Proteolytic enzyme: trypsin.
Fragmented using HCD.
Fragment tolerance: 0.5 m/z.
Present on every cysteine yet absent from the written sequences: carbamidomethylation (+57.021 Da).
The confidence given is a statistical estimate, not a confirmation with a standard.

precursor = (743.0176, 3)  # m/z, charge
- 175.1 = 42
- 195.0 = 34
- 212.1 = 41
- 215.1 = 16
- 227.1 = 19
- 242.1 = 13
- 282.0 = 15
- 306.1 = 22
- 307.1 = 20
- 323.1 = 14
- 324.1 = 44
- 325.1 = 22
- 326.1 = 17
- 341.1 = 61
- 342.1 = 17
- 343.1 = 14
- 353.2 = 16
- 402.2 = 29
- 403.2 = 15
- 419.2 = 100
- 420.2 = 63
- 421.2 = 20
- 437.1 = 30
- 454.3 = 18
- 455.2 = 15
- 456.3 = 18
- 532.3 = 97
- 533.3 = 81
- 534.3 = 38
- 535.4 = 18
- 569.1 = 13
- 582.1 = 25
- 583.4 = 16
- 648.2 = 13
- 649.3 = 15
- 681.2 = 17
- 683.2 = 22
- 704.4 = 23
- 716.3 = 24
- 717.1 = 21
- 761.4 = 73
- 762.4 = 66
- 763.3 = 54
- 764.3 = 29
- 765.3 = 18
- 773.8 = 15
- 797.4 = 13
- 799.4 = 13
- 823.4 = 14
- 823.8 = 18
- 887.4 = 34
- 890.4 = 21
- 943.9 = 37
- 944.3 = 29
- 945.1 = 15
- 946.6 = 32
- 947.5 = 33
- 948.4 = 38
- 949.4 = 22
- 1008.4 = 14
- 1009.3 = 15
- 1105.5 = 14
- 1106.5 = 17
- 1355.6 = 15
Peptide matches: none found
Precursor neutral mass: 2226.031 Da